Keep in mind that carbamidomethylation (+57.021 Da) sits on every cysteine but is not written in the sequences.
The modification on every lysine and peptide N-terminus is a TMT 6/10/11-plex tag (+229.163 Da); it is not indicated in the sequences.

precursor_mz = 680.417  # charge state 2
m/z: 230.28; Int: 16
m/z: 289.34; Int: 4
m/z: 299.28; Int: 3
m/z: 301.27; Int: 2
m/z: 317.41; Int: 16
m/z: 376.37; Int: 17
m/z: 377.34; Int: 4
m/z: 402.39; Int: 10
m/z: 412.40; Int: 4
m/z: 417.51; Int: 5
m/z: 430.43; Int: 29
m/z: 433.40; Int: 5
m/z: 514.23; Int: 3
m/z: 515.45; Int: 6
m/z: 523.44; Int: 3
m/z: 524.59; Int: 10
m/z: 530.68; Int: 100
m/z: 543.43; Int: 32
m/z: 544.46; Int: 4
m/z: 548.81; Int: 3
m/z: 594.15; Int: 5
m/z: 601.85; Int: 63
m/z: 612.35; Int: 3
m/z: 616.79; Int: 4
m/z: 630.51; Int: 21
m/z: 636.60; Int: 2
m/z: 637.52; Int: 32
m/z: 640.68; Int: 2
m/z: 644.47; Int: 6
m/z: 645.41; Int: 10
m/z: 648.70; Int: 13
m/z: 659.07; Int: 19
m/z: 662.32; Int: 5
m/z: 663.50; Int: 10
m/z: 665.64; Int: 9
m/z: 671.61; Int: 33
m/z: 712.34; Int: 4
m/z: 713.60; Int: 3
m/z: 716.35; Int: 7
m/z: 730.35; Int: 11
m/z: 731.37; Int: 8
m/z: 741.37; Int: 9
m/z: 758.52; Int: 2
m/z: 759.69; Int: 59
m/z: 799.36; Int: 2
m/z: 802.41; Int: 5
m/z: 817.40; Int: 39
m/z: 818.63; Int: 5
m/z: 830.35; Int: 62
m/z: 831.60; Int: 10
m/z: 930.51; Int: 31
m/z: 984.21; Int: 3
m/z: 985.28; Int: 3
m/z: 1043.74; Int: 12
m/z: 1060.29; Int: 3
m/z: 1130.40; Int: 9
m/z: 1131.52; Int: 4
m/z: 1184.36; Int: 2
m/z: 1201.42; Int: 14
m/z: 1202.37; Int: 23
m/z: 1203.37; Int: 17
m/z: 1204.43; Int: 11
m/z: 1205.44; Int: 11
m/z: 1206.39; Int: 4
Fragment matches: [(289.34, "a1"), (301.27, "y4 2+"), (317.41, "b1"), (376.37, "y1"), (377.34, "y1 M+1"), (402.39, "a2"), (412.40, "b2-H2O"), (430.43, "b2"), (433.40, "y2"), (515.45, "a3"), (530.68, "y3"), (543.43, "b3"), (544.46, "b3 M+1"), (601.85, "y4"), (612.35, "b4-H2O"), (630.51, "b4"), (671.61, "prec-H2O 2+"), (713.60, "y5-NH3"), (730.35, "y5"), (741.37, "b5-H2O"), (759.69, "b5"), (817.40, "y6"), (830.35, "b6"), (930.51, "y7"), (1043.74, "y8")]
Candidates:
1) SILSEAPGK, near certain, 99%
Mods: only the fixed ones
Elemental formula: C55[13C]8H108N12[15N]2O18
Calculated mass: 1358.8175 Da
Intensity explained: 65%
Backbone bonds with an ion: 8 of 8
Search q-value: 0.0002
Order taken from the database: none

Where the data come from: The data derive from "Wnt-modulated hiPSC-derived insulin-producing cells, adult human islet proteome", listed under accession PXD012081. Material from Homo sapiens was analysed. Sample conditions: run type: fraction series; material: hiPSC-derived pancreatic endocrine cells and adult pancreatic islets (mixed in TMT pool); extract: basic pH reversed-phase peptide fraction. Digestion enzyme: trypsin. Acquisition: CID on Orbitrap Fusion. Fragments were measured at unit resolution, so match them within 0.5 m/z.